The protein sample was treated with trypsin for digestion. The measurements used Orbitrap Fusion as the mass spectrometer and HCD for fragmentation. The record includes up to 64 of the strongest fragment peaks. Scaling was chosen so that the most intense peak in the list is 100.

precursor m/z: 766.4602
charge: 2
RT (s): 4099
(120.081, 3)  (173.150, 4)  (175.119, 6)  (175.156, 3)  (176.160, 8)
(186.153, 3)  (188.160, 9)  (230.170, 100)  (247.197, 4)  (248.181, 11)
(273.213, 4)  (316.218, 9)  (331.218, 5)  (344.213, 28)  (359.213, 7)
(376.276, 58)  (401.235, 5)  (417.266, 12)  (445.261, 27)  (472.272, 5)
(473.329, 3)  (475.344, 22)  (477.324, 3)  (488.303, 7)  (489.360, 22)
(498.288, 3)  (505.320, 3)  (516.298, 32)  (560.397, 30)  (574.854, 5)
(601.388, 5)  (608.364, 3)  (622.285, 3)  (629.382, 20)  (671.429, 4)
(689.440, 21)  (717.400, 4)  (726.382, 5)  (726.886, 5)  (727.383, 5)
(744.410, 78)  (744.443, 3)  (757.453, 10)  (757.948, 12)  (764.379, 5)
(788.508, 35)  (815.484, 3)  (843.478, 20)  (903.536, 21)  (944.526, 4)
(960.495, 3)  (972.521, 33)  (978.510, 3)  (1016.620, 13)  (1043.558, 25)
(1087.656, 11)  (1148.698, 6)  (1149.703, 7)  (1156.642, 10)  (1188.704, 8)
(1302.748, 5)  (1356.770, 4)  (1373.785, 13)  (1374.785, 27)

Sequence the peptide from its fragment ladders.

The 2+ precursor ion, m/z 766.4602, has neutral mass 1530.906 Da.

Start at 19.018 (water plus a proton) and follow the y series from the C-terminus:
y1 376.276: +357.258 = K(+229.16)
y2 489.360: +113.084 = L/I
y3 560.397: +71.037 = A
y4 689.440: +129.043 = E
y5 788.508: +99.068 = V
y6 903.536: +115.028 = D
y7 1016.620: +113.084 = L/I
y8 1087.656: +71.036 = A
y9 1188.704: +101.048 = T
Final y -> MH+: 343.21 = N with the terminal +229.16

b series, read from the N-terminus, beginning at a proton (1.007):
b1 344.213: +343.206 = N with the terminal +229.16
b2 445.261: +101.048 = T
b3 516.298: +71.037 = A
b4 629.382: +113.084 = L/I
b5 744.410: +115.028 = D
b6 843.478: +99.068 = V
b7 972.521: +129.043 = E
b8 1043.558: +71.037 = A
b9 1156.642: +113.084 = L/I
From the last b ion to the whole peptide (MH+, less water): 357.26 = K(+229.16)

The assignment is [TMT6plex]-NTALDVEALK[TMT6plex], and calculation gives its mass as 1530.902 Da. Telling L from I takes more than these masses.

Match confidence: very strong, 99%
Ions assigned:
y1 376.276
y2 489.360
y3 560.397
y4 689.440
y5 788.508
y6 903.536
y7 1016.620
y8 1087.656
y9 1188.704
b1 344.213
b2 445.261
b3 516.298
b4 629.382
b5 744.410
b6 843.478
b7 972.521
b8 1043.558
b9 1156.642
y4-18 671.429
b3-18 498.288
b5-17 727.383
a1 316.218
a2 417.266
a3 488.303
a4 601.388
a6 815.484
a7 944.526
precursor-18^2 757.453
precursor-17^2 757.948
whole tag 230.170